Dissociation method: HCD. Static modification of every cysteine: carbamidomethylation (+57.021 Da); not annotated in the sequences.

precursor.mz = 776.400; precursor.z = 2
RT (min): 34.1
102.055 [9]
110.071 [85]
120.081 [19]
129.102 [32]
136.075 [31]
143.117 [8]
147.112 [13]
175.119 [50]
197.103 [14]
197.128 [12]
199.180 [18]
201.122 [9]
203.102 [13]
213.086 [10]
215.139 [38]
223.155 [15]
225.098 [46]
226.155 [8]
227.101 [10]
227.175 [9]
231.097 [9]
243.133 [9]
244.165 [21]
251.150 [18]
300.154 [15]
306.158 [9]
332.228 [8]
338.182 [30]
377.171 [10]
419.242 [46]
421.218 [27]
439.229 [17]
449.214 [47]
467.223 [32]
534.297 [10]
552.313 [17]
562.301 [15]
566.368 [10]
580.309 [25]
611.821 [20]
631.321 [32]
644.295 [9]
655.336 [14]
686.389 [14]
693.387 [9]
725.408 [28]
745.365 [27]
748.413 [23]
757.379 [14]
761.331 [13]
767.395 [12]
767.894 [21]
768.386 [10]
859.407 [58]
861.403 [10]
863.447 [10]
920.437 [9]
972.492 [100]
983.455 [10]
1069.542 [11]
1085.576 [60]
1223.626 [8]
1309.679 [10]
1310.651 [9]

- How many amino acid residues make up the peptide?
  13 residues in total.

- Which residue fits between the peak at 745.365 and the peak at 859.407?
  A difference of 114.042 is observed; it matches asparagine (N), residue mass 114.043.

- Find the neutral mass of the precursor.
  By the relation M = (m/z − 1.00728) × 2, M is 1550.785 Da.

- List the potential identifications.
  EISHLLNNPDIMR
Posterior probability: 99%

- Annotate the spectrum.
  102.055: a1, 110.071: immonium H, 175.119: y1, 197.103: int SH-CO, 199.180: int LL-CO, 201.122: int IS, 213.086: int PD, 215.139: a2, 223.155: int HL-CO, 225.098: int SH, 227.175: int LL, 243.133: b2, 251.150: int HL, 306.158: y2, 338.182: int ISH, 419.242: y3, 439.229: a4, 449.214: b4-H2O, 467.223: b4, 552.313: a5, 562.301: b5-H2O, 580.309: b5, 611.821: y10++, 631.321: y5, 655.336: y11++, 693.387: b6, 745.365: y6, 767.395: prec-H2O++, 767.894: prec-H2O++ M+1, 859.407: y7, 972.492: y8, 1085.576: y9

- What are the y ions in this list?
  y1, y2, y3, y5, y6, y7, y8, y9, y10 and y11.